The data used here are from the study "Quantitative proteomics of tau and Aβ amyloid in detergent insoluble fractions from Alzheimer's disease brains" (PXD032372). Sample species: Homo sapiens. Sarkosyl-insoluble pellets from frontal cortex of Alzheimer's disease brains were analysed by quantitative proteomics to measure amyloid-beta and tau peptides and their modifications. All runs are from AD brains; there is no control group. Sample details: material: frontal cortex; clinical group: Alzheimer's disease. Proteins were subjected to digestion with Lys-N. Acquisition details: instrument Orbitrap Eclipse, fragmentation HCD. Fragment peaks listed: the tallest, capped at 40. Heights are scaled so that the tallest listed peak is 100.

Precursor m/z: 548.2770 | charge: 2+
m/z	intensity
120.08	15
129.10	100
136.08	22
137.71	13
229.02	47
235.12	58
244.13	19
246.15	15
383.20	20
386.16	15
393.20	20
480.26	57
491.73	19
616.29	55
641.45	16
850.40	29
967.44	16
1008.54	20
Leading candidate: KDSVADPHNL 99%
Molecular formula: C46H74N14O17; Calculated monoisotopic mass: 1094.5356 Da; Precursor error: +3.5 ppm; Share of listed intensity explained: 38%; Neutral mass: 1094.539 Da; Stretches of unproven order: S3-D6, N9-L10
Assignments: 480.26 [y4+] | 616.29 [b6+] | 850.40 [b8+] | 383.20 [y3+] | 244.13 [b2+] | 967.44 [y9+] | 246.15 [y2+]